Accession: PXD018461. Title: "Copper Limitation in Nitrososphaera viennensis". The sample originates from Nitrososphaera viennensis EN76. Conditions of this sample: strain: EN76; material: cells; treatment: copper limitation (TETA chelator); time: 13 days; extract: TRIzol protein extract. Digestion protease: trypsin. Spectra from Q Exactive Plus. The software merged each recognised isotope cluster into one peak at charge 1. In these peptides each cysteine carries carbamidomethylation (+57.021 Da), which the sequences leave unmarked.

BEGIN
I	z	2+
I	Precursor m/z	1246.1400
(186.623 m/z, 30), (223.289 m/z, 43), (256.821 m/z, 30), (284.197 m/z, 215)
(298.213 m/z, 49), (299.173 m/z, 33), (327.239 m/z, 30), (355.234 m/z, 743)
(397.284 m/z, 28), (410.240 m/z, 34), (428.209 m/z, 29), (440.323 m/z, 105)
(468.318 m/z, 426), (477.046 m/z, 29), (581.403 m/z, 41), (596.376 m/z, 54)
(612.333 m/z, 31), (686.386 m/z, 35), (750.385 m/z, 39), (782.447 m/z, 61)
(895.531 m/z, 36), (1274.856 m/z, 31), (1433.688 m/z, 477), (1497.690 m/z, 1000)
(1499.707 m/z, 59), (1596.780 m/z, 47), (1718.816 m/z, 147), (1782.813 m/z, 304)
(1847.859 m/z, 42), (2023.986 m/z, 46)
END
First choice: GIIAIIQGEVPASETFDLSEVM(ox)R
Probability correct: 90%
Modifications: oxidation on M22 | Calculated monoisotopic mass: 2490.2676 Da | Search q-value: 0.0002 | Protein match: Elongation factor 2 (fusA, A0A060HQK7) | Location: 691-713 | Observed mass: 2490.265 Da
Identified fragments: 284.197 (b(3)), 298.213 (IIA internal), 299.173 (IQG internal), 327.239 (a(4)), 355.234 (b(4)), 440.323 (a(5)), 468.318 (b(5)), 581.403 (b(6)), 686.386 (y(6)-CH4SO), 750.385 (y(6)), 895.531 (b(9)), 1433.688 (y(13)-CH4SO), 1497.690 (y(13)), 1596.780 (y(14)), 1718.816 (y(16)-CH4SO), 1782.813 (y(16)), 2023.986 (y(18))